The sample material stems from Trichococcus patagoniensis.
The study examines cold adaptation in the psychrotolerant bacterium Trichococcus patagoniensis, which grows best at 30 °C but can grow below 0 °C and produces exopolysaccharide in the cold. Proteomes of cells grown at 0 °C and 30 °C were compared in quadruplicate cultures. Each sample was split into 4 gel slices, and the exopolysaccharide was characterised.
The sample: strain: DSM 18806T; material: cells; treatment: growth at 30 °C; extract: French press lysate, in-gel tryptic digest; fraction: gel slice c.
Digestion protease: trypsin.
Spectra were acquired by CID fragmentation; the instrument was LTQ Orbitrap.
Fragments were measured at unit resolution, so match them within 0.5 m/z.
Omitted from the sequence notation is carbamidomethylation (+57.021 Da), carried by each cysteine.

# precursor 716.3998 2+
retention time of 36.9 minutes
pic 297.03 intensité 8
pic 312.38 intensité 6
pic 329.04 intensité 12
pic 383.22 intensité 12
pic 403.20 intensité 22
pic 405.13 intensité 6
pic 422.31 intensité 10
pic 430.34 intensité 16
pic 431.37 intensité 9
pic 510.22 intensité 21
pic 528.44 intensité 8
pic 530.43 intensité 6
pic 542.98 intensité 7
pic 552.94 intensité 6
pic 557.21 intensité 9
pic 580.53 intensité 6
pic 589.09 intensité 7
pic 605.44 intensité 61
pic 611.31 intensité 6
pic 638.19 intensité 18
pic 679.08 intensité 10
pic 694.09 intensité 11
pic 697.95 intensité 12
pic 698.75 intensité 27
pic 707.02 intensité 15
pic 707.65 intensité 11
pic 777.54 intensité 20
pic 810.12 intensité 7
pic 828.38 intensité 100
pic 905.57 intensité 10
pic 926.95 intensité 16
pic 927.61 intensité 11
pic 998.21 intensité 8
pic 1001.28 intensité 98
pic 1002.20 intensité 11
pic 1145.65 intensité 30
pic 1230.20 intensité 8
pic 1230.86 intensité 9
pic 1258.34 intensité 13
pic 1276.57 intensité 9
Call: LLGFPTANIQTEK, probability 90%
Modified residues: none | Calculated monoisotopic mass: 1430.7769 Da | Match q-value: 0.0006 | From protein: Riboflavin biosynthesis protein (C8U37_10799, A0A2T5ILN9) | Species: Trichococcus patagoniensis | Precursor neutral mass: 1430.785 Da
Fragment annotation:
- 403.20: a4+
- 510.22: b5-H2O+
- 528.44: b5+
- 611.31: b6-H2O+
- 707.65: prec-H2O++
- 927.61: b9+
- 1001.28: y9+
- 1002.20: y9+ iso1